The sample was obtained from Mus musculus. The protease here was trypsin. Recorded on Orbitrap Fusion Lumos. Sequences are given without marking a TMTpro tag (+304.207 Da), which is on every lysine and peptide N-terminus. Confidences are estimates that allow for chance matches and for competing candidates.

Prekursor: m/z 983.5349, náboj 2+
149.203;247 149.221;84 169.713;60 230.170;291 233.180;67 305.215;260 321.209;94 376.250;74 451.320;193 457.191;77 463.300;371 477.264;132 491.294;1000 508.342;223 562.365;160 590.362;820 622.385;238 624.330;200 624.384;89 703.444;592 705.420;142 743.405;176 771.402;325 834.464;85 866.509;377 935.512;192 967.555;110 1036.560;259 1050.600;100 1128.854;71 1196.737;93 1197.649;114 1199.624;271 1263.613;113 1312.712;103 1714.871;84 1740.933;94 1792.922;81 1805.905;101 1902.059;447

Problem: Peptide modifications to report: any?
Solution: Yes, it carries oxidation on M8.

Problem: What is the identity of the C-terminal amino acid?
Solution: K, that is, lysine.

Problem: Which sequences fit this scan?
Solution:
1. WVIYTTEM[+15.9949]NGK | 0.99

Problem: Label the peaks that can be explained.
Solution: b1 (491.294); b2 (590.362); b3 (703.444); b4 (866.509); a1 (463.300); y8-CH4SO (1199.624); intact tag (305.215); y7-CH4SO (1036.560); y3 (622.385); y2 (508.342); y1 (451.320); y6-CH4SO (935.512); a2 (562.365); y4-CH4SO (705.420); b7 (1197.649); y8 (1263.613); b5 (967.555); y9-CH4SO (1312.712); b6-H2O (1050.600); y5-CH4SO (834.464)

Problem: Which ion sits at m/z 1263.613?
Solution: The signal at m/z 1263.613 corresponds to y8, namely the last 8 residues (YTTEMNGK), charge 1+.

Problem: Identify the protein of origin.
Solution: NADH dehydrogenase [ubiquinone] 1 alpha subcomplex subunit 12 (Ndufa12, Q7TMF3), residues 61 to 71.

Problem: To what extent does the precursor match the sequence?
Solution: By calculation the m/z is 983.5336, which means an error of +1.3 ppm.

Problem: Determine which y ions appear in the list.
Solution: y1, y2, y3 and y8.